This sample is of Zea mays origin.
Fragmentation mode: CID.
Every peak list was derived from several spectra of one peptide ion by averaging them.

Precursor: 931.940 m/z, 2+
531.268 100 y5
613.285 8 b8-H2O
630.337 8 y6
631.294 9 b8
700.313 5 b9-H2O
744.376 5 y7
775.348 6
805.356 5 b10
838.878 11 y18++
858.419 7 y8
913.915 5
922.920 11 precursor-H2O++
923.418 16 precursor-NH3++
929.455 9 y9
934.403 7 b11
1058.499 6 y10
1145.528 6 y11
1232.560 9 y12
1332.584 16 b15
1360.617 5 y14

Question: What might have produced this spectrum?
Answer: SVGASTGASSEANNVPGTEK
P(correct): 0.99

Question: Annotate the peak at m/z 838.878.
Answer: Peak m/z 838.878 -> y18++: the last 18 residues (GASTGASSEANNVPGTEK), charge 2+.

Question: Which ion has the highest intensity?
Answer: m/z 531.268: y5, the last 5 residues (PGTEK), charge 1+.